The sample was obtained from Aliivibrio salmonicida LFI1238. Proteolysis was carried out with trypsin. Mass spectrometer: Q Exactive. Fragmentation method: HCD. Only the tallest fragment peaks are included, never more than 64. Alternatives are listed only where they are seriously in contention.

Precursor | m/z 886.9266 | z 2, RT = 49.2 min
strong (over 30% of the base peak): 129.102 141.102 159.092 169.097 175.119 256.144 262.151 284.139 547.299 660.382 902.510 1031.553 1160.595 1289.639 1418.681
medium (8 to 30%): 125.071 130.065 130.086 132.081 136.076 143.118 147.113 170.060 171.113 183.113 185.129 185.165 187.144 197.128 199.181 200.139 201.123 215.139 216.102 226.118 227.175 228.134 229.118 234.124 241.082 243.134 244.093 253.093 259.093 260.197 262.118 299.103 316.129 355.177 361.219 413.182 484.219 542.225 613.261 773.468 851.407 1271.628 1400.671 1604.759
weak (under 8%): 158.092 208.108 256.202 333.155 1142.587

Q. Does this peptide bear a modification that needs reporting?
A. Nope.

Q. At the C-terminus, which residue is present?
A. Residue: arginine (R).

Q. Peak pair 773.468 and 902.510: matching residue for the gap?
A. The peaks are 129.042 apart, matching glutamate (E) with residue mass 129.043.

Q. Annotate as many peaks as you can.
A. 175.119 = y1, 262.151 = y2, 361.219 = y3, 547.299 = y4, 660.382 = y5, 773.468 = y6, 902.510 = y7, 1031.553 = y8, 1160.595 = y9, 1289.639 = y10, 1418.681 = y11, 1604.759 = y12, 851.407 = y13(2+), 169.097 = b2, 355.177 = b3, 484.219 = b4, 613.261 = b5, 158.092 = y1-NH3, 1142.587 = y9-H2O, 1271.628 = y10-H2O, 1400.671 = y11-H2O, 141.102 = a2, 199.181 = int(II-CO), 215.139 = int(EI-CO), 227.175 = int(II), 241.082 = int(EE-H2O), 243.134 = int(EI), 256.144 = int(PW-CO), 259.093 = int(EE), 284.139 = int(PW), 316.129 = int(WE), 413.182 = int(PWE), 542.225 = int(PWEE), 159.092 = immonium W

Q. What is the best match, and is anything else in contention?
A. APWEEEEEIIWVSR
Conf.: 99%